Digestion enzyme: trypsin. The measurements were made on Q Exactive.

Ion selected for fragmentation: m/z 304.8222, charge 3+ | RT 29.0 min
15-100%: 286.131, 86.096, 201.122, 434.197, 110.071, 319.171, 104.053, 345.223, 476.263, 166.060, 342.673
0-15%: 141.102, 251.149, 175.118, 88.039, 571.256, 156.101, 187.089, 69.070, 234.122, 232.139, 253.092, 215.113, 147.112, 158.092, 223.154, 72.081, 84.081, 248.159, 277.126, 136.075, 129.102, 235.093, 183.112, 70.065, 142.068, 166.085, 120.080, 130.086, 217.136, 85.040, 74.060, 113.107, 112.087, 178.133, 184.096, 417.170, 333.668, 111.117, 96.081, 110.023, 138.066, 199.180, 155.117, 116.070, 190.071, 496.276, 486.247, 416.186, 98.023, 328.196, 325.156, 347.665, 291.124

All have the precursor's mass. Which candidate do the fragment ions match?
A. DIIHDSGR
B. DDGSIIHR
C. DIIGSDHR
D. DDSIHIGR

The answer is A. Matched b and y ions by option: 7 for A, 1 for B, 5 for C and 3 for D.

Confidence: 99%
Matched peaks:
  286.13 y5²⁺
  86.10 L/I immonium
  201.12 a2
  434.20 y4
  110.07 H immonium
  319.17 y3
  342.67 y6²⁺
  251.15 internal IH
  175.12 y1
  88.04 a1
  571.26 y5
  232.14 y2
  253.09 internal HD
  215.11 y2-NH3
  158.09 y1-NH3
  223.15 internal IH-CO
  277.13 y5-H2O²⁺
  112.09 R-NH3 immonium
  417.17 y4-NH3
  333.67 y6-H2O²⁺
  416.19 y4-H2O